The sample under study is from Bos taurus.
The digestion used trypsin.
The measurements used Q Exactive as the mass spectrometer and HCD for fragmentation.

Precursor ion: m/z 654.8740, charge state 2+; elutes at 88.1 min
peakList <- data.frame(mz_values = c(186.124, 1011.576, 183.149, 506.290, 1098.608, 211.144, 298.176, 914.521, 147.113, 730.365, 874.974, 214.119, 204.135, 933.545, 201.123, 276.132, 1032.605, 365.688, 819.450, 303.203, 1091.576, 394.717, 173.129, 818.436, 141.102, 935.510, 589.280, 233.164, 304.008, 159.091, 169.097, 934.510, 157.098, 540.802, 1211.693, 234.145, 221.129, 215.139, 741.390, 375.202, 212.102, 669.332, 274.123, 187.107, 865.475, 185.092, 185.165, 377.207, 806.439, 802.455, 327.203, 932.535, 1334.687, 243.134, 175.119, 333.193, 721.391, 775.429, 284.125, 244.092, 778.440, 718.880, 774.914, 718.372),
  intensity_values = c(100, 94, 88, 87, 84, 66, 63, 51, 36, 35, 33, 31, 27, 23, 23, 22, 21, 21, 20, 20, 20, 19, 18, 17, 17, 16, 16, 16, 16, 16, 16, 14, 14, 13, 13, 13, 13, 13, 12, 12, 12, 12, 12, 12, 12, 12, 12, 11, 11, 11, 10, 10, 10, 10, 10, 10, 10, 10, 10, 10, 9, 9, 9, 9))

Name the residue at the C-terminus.
Lysine, symbol K.

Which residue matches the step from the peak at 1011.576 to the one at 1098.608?
Gap 87.032: serine (S), residue mass 87.032.

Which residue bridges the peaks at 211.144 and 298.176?
Difference 87.032, in line with serine (S) (residue mass 87.032).

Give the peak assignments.
m/z 1011.576: y9+
m/z 183.149: a2+
m/z 506.290: y9++
m/z 1098.608: y10+
m/z 211.144: b2+
m/z 298.176: b3+
m/z 914.521: y8+
m/z 147.113: y1+
m/z 201.123: internal-LS
m/z 173.129: internal-LS-CO
m/z 157.098: internal-SP-CO
m/z 540.802: y10-H2O++
m/z 1211.693: y11+
m/z 234.145: y2+
m/z 215.139: internal-EI-CO
m/z 185.092: internal-SP
m/z 243.134: internal-EI

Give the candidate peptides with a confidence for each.
PLSPPLDEILSK
Conf.: 0.99

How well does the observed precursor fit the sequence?
We calculate m/z 654.8741, so the error is -0.2 ppm.